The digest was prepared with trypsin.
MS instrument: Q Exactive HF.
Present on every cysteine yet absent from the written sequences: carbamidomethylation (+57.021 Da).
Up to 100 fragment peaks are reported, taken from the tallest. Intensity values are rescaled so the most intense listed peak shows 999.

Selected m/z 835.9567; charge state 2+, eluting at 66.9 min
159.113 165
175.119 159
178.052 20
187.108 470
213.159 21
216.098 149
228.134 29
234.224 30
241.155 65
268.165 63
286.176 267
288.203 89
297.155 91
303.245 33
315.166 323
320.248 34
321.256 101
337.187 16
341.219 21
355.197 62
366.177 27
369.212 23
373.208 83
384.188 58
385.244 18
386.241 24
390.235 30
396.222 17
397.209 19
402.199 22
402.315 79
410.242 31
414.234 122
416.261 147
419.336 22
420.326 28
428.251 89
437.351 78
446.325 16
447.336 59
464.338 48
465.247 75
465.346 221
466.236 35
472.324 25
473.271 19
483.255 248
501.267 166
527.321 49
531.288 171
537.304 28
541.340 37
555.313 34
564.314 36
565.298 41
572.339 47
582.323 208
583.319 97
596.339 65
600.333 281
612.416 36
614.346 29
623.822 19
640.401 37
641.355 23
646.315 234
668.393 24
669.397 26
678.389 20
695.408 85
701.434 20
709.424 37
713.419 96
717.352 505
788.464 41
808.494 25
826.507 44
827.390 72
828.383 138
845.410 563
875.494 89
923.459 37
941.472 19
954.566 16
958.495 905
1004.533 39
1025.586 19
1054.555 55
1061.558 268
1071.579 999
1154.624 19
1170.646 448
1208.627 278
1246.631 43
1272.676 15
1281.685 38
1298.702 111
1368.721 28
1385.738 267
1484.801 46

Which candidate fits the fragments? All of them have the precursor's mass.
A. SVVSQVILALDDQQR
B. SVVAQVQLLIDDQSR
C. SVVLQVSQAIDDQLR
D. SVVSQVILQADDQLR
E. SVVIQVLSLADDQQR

Answer: D, SVVSQVILQADDQLR.

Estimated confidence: 99%
Annotated peaks: 159.11 = a2, 175.12 = y1, 187.11 = b2, 213.16 = int. VI, 216.10 = int. SQ, 228.13 = int. QV, 268.17 = b3-H2O, 286.18 = b3, 288.20 = y2, 297.16 = int. VSQ-H2O, 315.17 = int. VSQ, 341.22 = int. QVI, 355.20 = b4-H2O, 373.21 = b4, 414.23 = int. VVSQ, 416.26 = y3, 428.25 = int. SQVI, 473.27 = a5, 483.26 = b5-H2O, 501.27 = b5, 531.29 = y4, 572.34 = a6, 582.32 = b6-H2O, 600.33 = b6, 646.32 = y5, 695.41 = b7-H2O, 713.42 = b7, 717.35 = y6, 808.49 = b8-H2O, 826.51 = b8, 828.38 = y7-NH3, 845.41 = y7, 941.47 = y8-NH3, 954.57 = b9, 958.50 = y8, 1054.56 = y9-NH3, 1071.58 = y9, 1170.65 = y10, 1281.69 = y11-NH3, 1298.70 = y11, 1368.72 = y12-NH3, 1385.74 = y12, 1484.80 = y13